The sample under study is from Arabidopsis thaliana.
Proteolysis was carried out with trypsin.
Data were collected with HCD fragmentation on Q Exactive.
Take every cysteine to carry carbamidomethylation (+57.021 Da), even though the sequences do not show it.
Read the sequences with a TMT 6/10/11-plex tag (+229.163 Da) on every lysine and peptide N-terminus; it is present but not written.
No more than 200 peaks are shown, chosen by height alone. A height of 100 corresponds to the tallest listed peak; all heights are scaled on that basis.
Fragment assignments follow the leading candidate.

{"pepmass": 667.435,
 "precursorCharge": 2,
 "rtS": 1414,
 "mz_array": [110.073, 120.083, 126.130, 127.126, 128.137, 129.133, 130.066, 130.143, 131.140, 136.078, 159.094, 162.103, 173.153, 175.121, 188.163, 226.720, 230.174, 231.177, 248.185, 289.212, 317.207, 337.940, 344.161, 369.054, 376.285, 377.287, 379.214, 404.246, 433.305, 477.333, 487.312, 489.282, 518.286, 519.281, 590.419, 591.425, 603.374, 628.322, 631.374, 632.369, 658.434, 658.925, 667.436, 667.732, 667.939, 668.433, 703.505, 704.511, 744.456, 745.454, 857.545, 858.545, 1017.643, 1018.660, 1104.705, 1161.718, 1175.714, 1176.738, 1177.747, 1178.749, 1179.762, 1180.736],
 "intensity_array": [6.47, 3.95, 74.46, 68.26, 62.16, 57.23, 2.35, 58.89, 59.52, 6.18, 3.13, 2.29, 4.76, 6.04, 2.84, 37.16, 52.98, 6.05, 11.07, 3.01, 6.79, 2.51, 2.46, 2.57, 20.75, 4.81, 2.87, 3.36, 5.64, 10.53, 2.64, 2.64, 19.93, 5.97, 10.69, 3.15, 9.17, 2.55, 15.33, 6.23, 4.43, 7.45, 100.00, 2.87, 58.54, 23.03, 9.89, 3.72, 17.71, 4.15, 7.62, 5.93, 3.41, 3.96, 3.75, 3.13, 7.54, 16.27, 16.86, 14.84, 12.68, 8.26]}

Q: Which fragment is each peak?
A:
y1+	376.285
y2+	477.333
y3+	590.419
y4+	703.505
b1+	317.207
b2+	404.246
b3+	518.286
b4+	631.374
b5+	744.456
b6+	857.545
a1+	289.212
a4+	603.374
p-H2O++	658.434
p-NH3++	658.925
p++	667.436
whole tag	230.174
tag reporter	126.130
tag reporter	127.126
tag reporter	128.137
tag reporter	129.133
tag reporter	130.143
tag reporter	131.140
whole tag isotope	231.177
y1+ isotope	377.287
b3+ isotope	519.281
y3+ isotope	591.425
b4+ isotope	632.369
p++ isotope	667.939
p++ 2nd isotope	668.433
y4+ isotope	704.511
b5+ isotope	745.454
b6+ isotope	858.545

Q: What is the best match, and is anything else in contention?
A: SSNILLTK 99%